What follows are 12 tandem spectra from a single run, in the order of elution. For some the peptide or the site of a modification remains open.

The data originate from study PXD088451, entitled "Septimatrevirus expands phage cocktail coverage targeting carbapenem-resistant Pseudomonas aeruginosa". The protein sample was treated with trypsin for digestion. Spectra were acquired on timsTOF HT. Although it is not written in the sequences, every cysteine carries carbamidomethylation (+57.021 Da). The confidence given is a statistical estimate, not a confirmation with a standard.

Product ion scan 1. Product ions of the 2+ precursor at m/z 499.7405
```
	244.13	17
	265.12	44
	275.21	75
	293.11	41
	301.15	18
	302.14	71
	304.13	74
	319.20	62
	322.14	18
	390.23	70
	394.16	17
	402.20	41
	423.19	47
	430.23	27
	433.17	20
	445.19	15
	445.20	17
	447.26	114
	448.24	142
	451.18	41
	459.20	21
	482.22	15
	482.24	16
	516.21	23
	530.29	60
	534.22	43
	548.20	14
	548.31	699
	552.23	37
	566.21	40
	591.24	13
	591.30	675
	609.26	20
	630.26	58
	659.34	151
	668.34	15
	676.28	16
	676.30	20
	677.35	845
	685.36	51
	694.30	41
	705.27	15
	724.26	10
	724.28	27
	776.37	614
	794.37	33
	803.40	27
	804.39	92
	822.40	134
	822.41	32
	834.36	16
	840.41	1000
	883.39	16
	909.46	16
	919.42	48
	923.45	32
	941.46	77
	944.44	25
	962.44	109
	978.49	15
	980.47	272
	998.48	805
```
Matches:
1) GTYETGN[Deamidated]KK (confidence 0.90)
Mods: deamidation on N7
Molecular formula: C42H67N11O17
Error: -5.2 ppm
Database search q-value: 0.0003
Peak labels:
* 265.12 = internal TY
* 275.21 = y2
* 293.11 = internal YE
* 301.15 = internal GN[Deamidated]K
* 304.13 = b3-H2O
* 322.14 = b3
* 390.23 = y3
* 423.19 = a4
* 430.23 = y4-NH3
* 433.17 = b4-H2O
* 447.26 = y4
* 451.18 = b4
* 530.29 = y5-H2O
* 534.22 = b5-H2O
* 548.31 = y5
* 552.23 = b5
* 591.24 = b6-H2O
* 609.26 = b6
* 659.34 = y6-H2O
* 677.35 = y6
* 724.28 = b7
* 822.40 = y7-H2O
* 834.36 = b8-H2O
* 840.41 = y7
* 923.45 = y8-H2O
* 941.46 = y8
* 998.48 = p

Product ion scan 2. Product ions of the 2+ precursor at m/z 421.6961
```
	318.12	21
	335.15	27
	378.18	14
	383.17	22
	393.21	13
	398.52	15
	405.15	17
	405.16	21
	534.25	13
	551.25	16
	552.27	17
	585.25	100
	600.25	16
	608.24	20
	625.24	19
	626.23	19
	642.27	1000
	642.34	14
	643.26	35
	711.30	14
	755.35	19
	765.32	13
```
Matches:
1) SLGYSCR (confidence 0.98)
Mods: only the fixed ones
Molecular formula: C34H55N11O12S
Error: +2.9 ppm
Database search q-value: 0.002
Peak labels:
* 318.12 = y2-NH3
* 335.15 = y2
* 378.18 = y6++
* 405.16 = y3-NH3
* 585.25 = y4
* 625.24 = y5-NH3
* 642.27 = y5
* 755.35 = y6

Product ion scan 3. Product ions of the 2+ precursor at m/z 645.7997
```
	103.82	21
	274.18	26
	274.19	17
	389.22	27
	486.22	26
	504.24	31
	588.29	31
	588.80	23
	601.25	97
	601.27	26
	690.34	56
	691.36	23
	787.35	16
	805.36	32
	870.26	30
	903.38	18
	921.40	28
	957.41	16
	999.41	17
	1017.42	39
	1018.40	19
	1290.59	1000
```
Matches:
1) DRVDN[Deamidated]SVDDVR (confidence 0.99)
Mods: deamidation on N5
Molecular formula: C50H83N17O23
Error: +0.1 ppm
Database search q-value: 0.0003
Peak labels:
* 274.19 = y2
* 389.22 = y3
* 486.22 = b4
* 504.24 = y4
* 588.29 = y10++
* 601.25 = b5
* 690.34 = y6
* 787.35 = b7
* 805.36 = y7
* 903.38 = y8-NH3
* 999.41 = b9-H2O
* 1017.42 = b9
* 1290.59 = p

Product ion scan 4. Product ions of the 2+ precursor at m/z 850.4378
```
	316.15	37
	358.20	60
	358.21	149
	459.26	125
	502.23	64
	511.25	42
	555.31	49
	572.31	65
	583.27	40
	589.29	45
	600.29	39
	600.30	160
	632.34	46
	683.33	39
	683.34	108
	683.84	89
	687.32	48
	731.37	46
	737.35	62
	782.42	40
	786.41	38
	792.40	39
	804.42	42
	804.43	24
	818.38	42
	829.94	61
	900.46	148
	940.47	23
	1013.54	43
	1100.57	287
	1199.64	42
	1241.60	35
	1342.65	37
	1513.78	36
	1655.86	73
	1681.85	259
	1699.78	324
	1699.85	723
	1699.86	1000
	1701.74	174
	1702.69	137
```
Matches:
1) VSEANVSINNNVTPNK (confidence 0.99)
Mods: none
Molecular formula: C70H118N22O27
Error: +4.3 ppm
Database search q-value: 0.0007
Peak labels:
* 316.15 = b3
* 358.21 = y3
* 459.26 = y4
* 572.31 = a6
* 583.27 = b6-NH3
* 600.30 = b6
* 687.32 = b7
* 782.42 = b8-H2O
* 786.41 = y7
* 792.40 = y15-NH3++
* 900.46 = y8
* 1013.54 = y9
* 1100.57 = y10
* 1199.64 = y11
* 1241.60 = b12
* 1342.65 = b13
* 1513.78 = y14
* 1699.86 = p

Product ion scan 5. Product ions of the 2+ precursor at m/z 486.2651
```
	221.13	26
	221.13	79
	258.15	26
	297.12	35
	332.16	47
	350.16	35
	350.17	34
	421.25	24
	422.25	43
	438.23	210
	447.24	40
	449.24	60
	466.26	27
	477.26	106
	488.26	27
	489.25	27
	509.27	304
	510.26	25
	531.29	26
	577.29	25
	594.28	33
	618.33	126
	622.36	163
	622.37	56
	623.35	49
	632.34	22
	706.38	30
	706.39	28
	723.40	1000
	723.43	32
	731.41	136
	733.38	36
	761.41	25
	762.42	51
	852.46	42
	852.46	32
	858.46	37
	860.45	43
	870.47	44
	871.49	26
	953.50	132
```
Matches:
1) TFTLAYQK (confidence 0.99)
Mods: none
Molecular formula: C46H70N10O13
Error: +3.4 ppm
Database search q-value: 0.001
Peak labels:
* 221.13 = a2
* 258.15 = y2-NH3
* 332.16 = b3-H2O
* 350.17 = b3
* 438.23 = y3
* 449.24 = internal TLAY
* 477.26 = p-H2O++
* 509.27 = y4
* 622.36 = y5
* 706.38 = y6-NH3
* 723.40 = y6
* 852.46 = y7-H2O
* 870.47 = y7

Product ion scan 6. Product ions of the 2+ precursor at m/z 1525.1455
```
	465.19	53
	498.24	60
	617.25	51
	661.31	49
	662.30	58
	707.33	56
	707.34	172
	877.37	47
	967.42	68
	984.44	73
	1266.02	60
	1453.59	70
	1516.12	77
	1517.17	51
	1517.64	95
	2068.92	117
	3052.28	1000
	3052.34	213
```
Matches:
1) YSNTGAINYGTSYYSASQQDTDYYGMK with an M+1 precursor (confidence 0.35)
2) YSNTGAINYGTSYYSASQ[Deamidated]QDTDYYGMK (confidence 0.10)
3) YSNTGAINYGTSYYSASQQ[Deamidated]DTDYYGMK (confidence 0.10)
Peak labels, assuming the first:
* 498.24 = y4
* 661.31 = y5
* 707.34 = b7
* 877.37 = y7
* 967.42 = b9-NH3
* 984.44 = b9
* 1516.12 = p-NH3++

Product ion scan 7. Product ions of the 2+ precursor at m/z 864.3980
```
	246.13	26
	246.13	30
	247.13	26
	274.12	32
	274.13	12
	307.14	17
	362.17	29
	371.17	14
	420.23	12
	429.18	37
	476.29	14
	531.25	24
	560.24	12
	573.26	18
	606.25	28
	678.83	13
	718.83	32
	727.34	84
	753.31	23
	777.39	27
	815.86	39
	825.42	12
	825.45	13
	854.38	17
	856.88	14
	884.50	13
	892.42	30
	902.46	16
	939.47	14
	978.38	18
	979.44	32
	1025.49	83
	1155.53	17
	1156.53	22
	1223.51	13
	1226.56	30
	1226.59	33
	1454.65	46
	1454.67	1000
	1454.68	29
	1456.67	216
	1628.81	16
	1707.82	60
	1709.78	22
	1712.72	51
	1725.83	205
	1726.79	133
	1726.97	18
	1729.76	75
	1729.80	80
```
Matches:
1) CIPMAESNN[Deamidated]FSMVVK (confidence 0.85)
2) CIPMAESN[Deamidated]NFSMVVK (confidence 0.10)
Mods: deamidation on N9
Molecular formula: C73H118N18O24S3
Error: +5.0 ppm
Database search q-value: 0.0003
Peak labels, assuming the first:
* 246.13 = a2
* 274.12 = b2
* 371.17 = b3
* 429.18 = internal PMAE
* 476.29 = y4
* 573.26 = b5
* 718.83 = y13-H2O++
* 825.42 = y7
* 939.47 = y8
* 1155.53 = y10
* 1156.53 = y10 iso1
* 1226.56 = y11
* 1454.67 = y13

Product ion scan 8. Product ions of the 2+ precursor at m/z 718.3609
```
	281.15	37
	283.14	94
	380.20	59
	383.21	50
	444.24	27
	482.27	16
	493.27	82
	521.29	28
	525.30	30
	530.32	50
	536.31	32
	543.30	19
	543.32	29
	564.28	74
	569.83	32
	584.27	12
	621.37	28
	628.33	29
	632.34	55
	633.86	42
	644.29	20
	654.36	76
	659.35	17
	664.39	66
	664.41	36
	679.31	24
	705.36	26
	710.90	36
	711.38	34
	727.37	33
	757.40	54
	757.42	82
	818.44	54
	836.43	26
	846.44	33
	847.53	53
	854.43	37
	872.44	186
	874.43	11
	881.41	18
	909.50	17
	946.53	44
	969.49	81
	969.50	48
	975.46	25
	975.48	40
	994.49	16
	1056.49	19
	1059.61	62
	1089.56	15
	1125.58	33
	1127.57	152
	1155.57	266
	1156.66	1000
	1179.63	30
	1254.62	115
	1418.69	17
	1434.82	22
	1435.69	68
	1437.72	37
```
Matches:
1) TKVDVDVDPWVY (confidence 0.99)
Mods: none
Molecular formula: C67H98N14O21
Error: +2.9 ppm
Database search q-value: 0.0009
Peak labels:
* 281.15 = y2
* 383.21 = internal PWV
* 444.24 = b4
* 525.30 = b5-H2O
* 543.32 = b5
* 564.28 = y4
* 679.31 = y5
* 757.42 = b7
* 854.43 = b8-H2O
* 872.44 = b8
* 969.49 = b9
* 1127.57 = a10
* 1155.57 = b10
* 1254.62 = b11

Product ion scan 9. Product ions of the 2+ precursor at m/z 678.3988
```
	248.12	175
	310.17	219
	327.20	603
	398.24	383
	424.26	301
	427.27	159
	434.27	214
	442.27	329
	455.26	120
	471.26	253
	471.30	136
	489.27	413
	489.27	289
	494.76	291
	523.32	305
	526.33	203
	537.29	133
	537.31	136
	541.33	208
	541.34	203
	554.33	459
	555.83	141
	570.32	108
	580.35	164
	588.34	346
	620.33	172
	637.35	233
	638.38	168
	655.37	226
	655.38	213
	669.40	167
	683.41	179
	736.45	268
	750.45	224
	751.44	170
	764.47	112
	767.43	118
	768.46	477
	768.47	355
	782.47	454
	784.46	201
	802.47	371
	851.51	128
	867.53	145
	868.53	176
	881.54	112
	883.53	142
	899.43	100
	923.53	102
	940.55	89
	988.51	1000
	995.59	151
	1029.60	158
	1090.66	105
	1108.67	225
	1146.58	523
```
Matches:
1) NLVAGVTIVQLTQ (confidence 0.99)
Mods: none
Molecular formula: C60H106N16O19
Error: +0.8 ppm
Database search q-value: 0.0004
Peak labels:
* 248.12 = y2
* 310.17 = b3-NH3
* 327.20 = b3
* 398.24 = b4
* 427.27 = a5
* 442.27 = internal TIVQ
* 455.26 = b5
* 471.26 = y4-H2O
* 489.27 = y4
* 526.33 = a6
* 537.31 = b6-NH3
* 554.33 = b6
* 570.32 = y5-H2O
* 588.34 = y5
* 655.38 = b7
* 669.40 = p-H2O++
* 683.41 = y6-H2O
* 750.45 = b8-H2O
* 751.44 = b8-NH3
* 768.46 = b8
* 784.46 = y7-H2O
* 802.47 = y7
* 867.53 = b9
* 883.53 = y8-H2O
* 940.55 = y9-H2O
* 995.59 = b10
* 1029.60 = y10
* 1090.66 = b11-H2O
* 1108.67 = b11

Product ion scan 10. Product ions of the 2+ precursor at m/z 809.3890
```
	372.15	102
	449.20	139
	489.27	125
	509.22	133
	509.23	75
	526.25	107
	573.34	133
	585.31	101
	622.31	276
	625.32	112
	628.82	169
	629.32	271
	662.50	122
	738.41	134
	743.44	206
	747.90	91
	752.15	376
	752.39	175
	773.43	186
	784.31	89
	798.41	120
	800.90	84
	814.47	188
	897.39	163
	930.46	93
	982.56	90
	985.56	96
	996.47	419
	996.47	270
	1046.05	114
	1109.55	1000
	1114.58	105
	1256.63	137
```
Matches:
1) NQEPEDALVLFVED (confidence 0.90)
Mods: none
Molecular formula: C71H108N16O27
Error: +4.0 ppm
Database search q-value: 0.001
Peak labels:
* 372.15 = b3
* 489.27 = internal LFVE
* 509.22 = y4
* 526.25 = internal PEDAL
* 622.31 = y5
* 625.32 = internal PEDALV
* 784.31 = b7
* 897.39 = b8
* 996.47 = b9
* 1109.55 = b10
* 1256.63 = b11

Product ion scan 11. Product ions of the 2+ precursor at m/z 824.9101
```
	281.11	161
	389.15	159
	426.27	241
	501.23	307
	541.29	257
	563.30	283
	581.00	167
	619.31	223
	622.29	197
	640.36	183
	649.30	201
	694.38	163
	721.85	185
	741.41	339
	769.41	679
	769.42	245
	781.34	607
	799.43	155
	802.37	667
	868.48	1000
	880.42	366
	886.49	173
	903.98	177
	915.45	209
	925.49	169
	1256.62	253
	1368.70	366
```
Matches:
1) GLALAEDVVGSAGDLFD (confidence 0.90)
Mods: none
Molecular formula: C72H113N17O27
Error: +3.9 ppm
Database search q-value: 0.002
Peak labels:
* 281.11 = y2
* 426.27 = b5
* 741.41 = a8
* 769.41 = b8
* 781.34 = y8
* 868.48 = b9
* 880.42 = y9
* 925.49 = b10
* 1368.70 = b15

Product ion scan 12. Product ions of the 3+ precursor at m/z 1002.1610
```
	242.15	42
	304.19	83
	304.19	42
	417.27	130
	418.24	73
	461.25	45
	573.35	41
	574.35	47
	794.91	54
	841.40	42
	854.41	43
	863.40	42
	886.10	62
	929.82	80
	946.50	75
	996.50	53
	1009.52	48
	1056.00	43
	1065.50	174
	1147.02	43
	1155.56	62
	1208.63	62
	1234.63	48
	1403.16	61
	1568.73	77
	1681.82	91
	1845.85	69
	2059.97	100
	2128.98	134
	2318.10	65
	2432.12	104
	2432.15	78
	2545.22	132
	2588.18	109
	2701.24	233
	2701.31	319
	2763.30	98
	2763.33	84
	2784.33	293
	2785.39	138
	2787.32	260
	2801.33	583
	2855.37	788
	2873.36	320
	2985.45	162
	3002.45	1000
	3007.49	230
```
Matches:
1) LQAFLDADDLHEEALDYVATHGYLTAL (confidence 0.90)
Mods: none
Molecular formula: C136H202N32O45
Error: +3.7 ppm
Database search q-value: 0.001
Peak labels:
* 242.15 = b2
* 304.19 = y3
* 417.27 = y4
* 841.40 = b15++
* 946.50 = y9
* 996.50 = p-NH3+++
* 1065.50 = b19++
* 1208.63 = y11
* 1568.73 = b14
* 1681.82 = b15
* 2432.12 = y22
* 2545.22 = y23
* 2588.18 = b23
* 2701.31 = b24
* 2763.30 = y25
* 2784.33 = b25-H2O
* 2855.37 = b26-H2O
* 2873.36 = b26